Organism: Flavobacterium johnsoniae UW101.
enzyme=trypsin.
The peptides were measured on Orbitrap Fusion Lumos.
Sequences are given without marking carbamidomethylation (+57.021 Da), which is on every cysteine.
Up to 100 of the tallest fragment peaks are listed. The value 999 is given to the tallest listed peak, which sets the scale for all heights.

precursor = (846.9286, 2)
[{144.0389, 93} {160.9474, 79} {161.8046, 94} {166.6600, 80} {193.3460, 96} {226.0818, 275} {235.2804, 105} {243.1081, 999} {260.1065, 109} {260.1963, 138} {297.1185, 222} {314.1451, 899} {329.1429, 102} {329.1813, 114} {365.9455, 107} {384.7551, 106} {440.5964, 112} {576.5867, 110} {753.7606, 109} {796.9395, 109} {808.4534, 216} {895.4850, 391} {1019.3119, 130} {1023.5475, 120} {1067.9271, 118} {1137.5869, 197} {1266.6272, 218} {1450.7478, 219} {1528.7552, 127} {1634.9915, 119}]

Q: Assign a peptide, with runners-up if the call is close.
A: NQALENQSGYNTIIK - 99%

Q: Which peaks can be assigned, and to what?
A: 226.0818 = b(2)-NH3+; 243.1081 = b(2)+; 260.1963 = y(2)+; 297.1185 = b(3)-NH3+; 314.1451 = b(3)+; 329.1813 = internal NTI; 808.4534 = y(7)+; 895.4850 = y(8)+; 1023.5475 = y(9)+; 1137.5869 = y(10)+; 1266.6272 = y(11)+; 1450.7478 = y(13)+

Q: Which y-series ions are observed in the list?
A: y2, y7, y8, y9, y10, y11 and y13.

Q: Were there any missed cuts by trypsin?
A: No missed cleavages.

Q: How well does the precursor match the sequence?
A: Calc. m/z 846.9312, error -3.1 ppm.

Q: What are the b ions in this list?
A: b2 and b3.